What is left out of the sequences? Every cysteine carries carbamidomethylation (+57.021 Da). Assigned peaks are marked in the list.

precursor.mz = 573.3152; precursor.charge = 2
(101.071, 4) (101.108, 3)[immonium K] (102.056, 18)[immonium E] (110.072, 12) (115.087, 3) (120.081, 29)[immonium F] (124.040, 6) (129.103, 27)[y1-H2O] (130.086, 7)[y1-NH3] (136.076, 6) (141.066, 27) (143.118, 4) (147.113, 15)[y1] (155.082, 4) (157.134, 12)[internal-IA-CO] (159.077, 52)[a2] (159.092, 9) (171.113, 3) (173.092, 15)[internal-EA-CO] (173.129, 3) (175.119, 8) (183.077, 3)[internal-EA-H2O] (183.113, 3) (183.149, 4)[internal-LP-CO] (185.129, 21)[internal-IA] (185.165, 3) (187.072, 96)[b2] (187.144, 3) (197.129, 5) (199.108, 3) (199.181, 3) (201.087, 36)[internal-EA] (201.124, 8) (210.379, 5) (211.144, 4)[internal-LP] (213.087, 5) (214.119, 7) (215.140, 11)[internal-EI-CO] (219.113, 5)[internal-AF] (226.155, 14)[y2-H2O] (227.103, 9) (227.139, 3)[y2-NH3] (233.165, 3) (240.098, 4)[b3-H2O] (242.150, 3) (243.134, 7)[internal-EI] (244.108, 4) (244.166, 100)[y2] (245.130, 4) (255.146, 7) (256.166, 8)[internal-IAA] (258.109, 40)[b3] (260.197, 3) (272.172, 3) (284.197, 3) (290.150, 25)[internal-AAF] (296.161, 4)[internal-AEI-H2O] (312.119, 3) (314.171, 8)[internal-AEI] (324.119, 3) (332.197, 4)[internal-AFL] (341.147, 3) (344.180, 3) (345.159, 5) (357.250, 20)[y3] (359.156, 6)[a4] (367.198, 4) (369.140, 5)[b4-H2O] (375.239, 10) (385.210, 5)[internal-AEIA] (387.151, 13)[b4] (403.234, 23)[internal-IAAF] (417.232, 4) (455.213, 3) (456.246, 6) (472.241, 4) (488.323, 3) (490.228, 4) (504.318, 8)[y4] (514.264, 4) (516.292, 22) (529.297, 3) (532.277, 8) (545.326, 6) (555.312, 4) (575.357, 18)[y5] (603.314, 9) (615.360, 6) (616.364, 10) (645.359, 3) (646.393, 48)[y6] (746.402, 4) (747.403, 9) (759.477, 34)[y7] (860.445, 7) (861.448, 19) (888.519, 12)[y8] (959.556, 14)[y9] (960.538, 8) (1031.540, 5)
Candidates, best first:
#1 GEAEIAAFLPK (very high)
Modified residues: none; Error: +2.6 ppm; Cleavages seen: 9 of 10; Precursor neutral mass: 1144.616 Da; Residues the ladder does not order: G1-E2

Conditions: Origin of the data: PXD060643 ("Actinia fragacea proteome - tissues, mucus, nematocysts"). The sample comes from Actinia fragacea. Conditions of this sample: extract: SDT buffer protein extract, trypsin digest. Protein digestion was performed with trypsin. Fragmentation by HCD; spectra measured on Q Exactive HF.